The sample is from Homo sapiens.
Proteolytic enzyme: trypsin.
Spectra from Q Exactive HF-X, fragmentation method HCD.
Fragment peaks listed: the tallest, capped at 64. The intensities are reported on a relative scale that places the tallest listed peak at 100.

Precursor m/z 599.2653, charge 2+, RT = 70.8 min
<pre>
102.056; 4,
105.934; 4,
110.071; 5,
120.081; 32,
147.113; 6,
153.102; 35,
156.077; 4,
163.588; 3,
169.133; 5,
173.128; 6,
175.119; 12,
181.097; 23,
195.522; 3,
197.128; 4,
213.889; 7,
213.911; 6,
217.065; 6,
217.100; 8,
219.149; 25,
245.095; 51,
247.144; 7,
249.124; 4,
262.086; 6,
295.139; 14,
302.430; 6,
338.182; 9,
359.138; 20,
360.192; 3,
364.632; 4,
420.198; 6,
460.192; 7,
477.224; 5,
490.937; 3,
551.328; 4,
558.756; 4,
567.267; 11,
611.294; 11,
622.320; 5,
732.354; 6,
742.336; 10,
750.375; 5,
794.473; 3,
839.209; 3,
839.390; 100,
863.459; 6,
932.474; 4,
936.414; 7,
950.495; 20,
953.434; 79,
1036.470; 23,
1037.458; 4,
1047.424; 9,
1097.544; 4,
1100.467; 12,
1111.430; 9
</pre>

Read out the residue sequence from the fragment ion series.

Precursor neutral mass is 1196.516 Da (m/z 599.2653, charge state 2+).

y fragments, read from the C-terminus, starting with one water and one proton (19.018):
y1 175.119: +156.101 = R
y2 338.182: +163.063 = Y
y4 611.294: +273.112 = a gap that may be C(+57.02) + L/I, or S + W (this step gives no order)
y5 742.336: +131.042 = M
y6 839.390: +97.054 = P
y7 953.434: +114.044 = N
y8 1100.467: +147.033 = M(+15.99)
Remainder from the last y ion to MH+: 97.06 = P

b series | from N-terminus | start H+ (1.007):
b2 245.095: +244.088 = a gap that may be D + E, or M(+15.99) + P (this step gives no order)
b3 359.138: +114.043 = N

The steps fix PM(+15.99)NPM(273.112 Da)YR, where a mass stands for residues that they leave open.

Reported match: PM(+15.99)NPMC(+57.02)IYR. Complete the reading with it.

- C(+57.02)I: calculated 273.115, observed 273.112
Its calculated mass is 1196.514 Da, and the precursor gives 1196.516.

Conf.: near certain
Marked peaks:
  175.12 y1
  181.10 b2-CH4SO
  217.10 a2
  245.10 b2
  262.09 internal-M(+15.99)N
  295.14 b3-CH4SO
  338.18 y2
  359.14 b3
  420.20 y6++
  477.22 y7++
  567.27 precursor-CH4SO++
  611.29 y4
  742.34 y5
  839.39 y6
  936.41 y7-NH3
  953.43 y7
  1036.47 y8-CH4SO
  1100.47 y8